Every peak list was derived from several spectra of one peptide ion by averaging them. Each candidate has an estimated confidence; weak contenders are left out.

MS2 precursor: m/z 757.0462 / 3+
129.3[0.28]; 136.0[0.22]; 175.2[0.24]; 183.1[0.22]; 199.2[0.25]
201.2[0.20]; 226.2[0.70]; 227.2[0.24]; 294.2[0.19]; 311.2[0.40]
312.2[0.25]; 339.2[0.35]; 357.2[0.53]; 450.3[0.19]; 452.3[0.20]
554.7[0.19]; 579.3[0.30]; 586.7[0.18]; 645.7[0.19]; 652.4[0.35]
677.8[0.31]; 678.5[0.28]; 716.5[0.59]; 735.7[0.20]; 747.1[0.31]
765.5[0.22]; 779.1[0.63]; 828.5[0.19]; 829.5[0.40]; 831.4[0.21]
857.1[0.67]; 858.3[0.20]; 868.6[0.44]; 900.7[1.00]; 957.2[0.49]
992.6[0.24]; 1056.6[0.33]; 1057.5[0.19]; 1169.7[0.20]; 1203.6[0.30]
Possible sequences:
1. ENILSGVSDGQINLLHEM(+15.99)QR (99%)
Chemical formula: C94H157N29O34S | Calculated mass: 2268.1168 Da | Matched intensity: 54% | Cleavages seen: 14 of 19
What each peak is:
129.3[0.28] ?; 136.0[0.22] ?; 175.2[0.24] y1; 183.1[0.22] ?; 199.2[0.25] ?
201.2[0.20] ?; 226.2[0.70] ?; 227.2[0.24] ?; 294.2[0.19] ?; 311.2[0.40] ?
312.2[0.25] ?; 339.2[0.35] b3-H2O; 357.2[0.53] b3; 450.3[0.19] y3; 452.3[0.20] b4-H2O or y11+++
554.7[0.19] ?; 579.3[0.30] y4; 586.7[0.18] ?; 645.7[0.19] ?; 652.4[0.35] ?
677.8[0.31] y11++; 678.5[0.28] ?; 716.5[0.59] y5; 735.7[0.20] y12++; 747.1[0.31] ?
765.5[0.22] ?; 779.1[0.63] y13++; 828.5[0.19] y14++; 829.5[0.40] y6; 831.4[0.21] ?
857.1[0.67] y15++; 858.3[0.20] ?; 868.6[0.44] ?; 900.7[1.00] y16++; 957.2[0.49] y17++
992.6[0.24] ?; 1056.6[0.33] y8; 1057.5[0.19] y8 13C; 1169.7[0.20] y9; 1203.6[0.30] ?

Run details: Sample origin: Zea mays. The fragments were produced by HCD. MS2 resolution: low (0.5 m/z tolerance).